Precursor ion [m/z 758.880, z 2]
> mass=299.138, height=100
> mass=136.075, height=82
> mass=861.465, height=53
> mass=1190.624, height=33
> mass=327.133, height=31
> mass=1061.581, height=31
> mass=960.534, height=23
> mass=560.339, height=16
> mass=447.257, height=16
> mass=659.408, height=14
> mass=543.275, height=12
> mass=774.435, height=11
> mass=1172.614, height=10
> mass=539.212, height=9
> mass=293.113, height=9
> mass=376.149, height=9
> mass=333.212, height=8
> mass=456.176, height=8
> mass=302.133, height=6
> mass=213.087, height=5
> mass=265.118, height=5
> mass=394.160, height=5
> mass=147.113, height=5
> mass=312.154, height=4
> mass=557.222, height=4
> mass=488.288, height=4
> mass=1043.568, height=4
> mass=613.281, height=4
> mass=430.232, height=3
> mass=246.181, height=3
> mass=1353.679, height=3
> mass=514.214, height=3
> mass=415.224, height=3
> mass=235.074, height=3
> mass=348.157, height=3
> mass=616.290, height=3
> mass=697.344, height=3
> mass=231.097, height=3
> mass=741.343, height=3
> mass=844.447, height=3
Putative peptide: YYETVSDVLNSVK (prob. 99%)
Elemental formula: C68H105N15O24; Monoisotopic mass: 1515.7457 Da; Bonds covered: 12 of 12; Order taken from the database: none
Annotation:
> mass=299.138, height=100 "a2"
> mass=136.075, height=82 "Imm-Y"
> mass=861.465, height=53 "y8"
> mass=1190.624, height=33 "y11"
> mass=327.133, height=31 "b2"
> mass=1061.581, height=31 "y10"
> mass=960.534, height=23 "y9"
> mass=560.339, height=16 "y5"
> mass=447.257, height=16 "y4"
> mass=659.408, height=14 "y6"
> mass=543.275, height=12 "?"
> mass=774.435, height=11 "y7"
> mass=1172.614, height=10 "y11-H2O"
> mass=539.212, height=9 "b4-H2O"
> mass=293.113, height=9 "YE internal"
> mass=376.149, height=9 "YET-H2O internal"
> mass=333.212, height=8 "y3"
> mass=456.176, height=8 "b3"
> mass=302.133, height=6 "VSD internal"
> mass=213.087, height=5 "ET-H2O internal"
> mass=265.118, height=5 "YE-CO internal"
> mass=394.160, height=5 "YET internal"
> mass=147.113, height=5 "y1"
> mass=312.154, height=4 "?"
> mass=557.222, height=4 "b4"
> mass=488.288, height=4 "?"
> mass=1043.568, height=4 "y10-H2O"
> mass=613.281, height=4 "?"
> mass=430.232, height=3 "y4-NH3"
> mass=246.181, height=3 "y2"
> mass=1353.679, height=3 "y12"
> mass=514.214, height=3 "?"
> mass=415.224, height=3 "?"
> mass=235.074, height=3 "?"
> mass=348.157, height=3 "?"
> mass=616.290, height=3 "?"
> mass=697.344, height=3 "?"
> mass=231.097, height=3 "ET internal"
> mass=741.343, height=3 "?"
> mass=844.447, height=3 "y8-NH3"

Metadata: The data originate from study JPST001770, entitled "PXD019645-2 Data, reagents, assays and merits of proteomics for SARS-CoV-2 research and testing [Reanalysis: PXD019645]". Protease used: trypsin. Recorded on Orbitrap Fusion Lumos.